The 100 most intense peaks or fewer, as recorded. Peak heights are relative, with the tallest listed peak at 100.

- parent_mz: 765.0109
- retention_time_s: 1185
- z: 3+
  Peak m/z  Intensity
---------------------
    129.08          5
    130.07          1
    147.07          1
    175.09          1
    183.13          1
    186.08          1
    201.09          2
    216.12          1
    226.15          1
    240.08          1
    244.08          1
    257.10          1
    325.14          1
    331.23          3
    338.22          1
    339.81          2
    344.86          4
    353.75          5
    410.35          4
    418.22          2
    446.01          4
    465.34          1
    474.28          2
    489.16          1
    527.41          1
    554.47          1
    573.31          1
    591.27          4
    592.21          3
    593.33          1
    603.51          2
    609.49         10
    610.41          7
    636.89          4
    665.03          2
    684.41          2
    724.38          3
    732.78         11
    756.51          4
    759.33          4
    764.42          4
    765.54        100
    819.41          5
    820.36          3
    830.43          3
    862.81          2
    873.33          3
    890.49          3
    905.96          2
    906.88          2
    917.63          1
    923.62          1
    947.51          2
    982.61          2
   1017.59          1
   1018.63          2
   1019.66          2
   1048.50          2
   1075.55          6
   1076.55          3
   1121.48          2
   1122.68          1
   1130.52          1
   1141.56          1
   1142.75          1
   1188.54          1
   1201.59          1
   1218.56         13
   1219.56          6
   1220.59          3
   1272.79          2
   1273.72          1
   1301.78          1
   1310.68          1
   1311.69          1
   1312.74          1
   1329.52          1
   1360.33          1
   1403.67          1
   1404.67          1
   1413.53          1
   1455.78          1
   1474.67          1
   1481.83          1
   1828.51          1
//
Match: HEAPSSPLAGQPCGDDQNASPSK
How sure: confident, 99%
Alternatives: none
Modifications: none
Calculated mass: 2292.0077 Da
Mass error: +1.4 ppm
Intensity explained: 36%
Bonds covered: 14 of 22
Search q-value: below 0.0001
Protein: Nuclear receptor corepressor 1 (Ncor1, Q5RIM6)
Taxon: Mus musculus
Peak identities:
m/z 129.08: y1-H2O
m/z 147.07: y1
m/z 216.12: y2-H2O
m/z 331.23: y3
m/z 338.22: b3
m/z 353.75: b7(2+)
m/z 410.35: b8(2+)
m/z 418.22: y4
m/z 446.01: b9(2+)
m/z 474.28: b10(2+)
m/z 489.16: y5
m/z 591.27: b6-H2O
m/z 603.51: y6
m/z 609.49: b6 or y12(2+)
m/z 665.03: y13-H2O(2+)
m/z 724.38: b15(2+)
m/z 759.33: precursor-H2O(3+)
m/z 819.41: b8
m/z 820.36: b8 iso1
m/z 890.49: b9
m/z 947.51: b10
m/z 1018.63: y10
m/z 1019.66: y10 iso1
m/z 1075.55: b11
m/z 1076.55: b11 iso1
m/z 1121.48: y11
m/z 1122.68: y11 iso1
m/z 1201.59: y12-NH3
m/z 1218.56: y12
m/z 1219.56: y12 iso1
m/z 1329.52: y13-NH3
m/z 1403.67: y14
m/z 1474.67: y15

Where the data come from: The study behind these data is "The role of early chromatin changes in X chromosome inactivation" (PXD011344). The sample comes from Mus musculus. Recorded for this sample: strain: TX1072 female embryonic stem cell line or derived clone; material: embryonic stem cell nuclear extract; extract: anti-FLAG immunoprecipitation, on-bead digest. The peptides result from digestion with trypsin. These are HCD spectra acquired on Orbitrap Fusion. Fragment masses are of low resolution, good to about 0.5 m/z.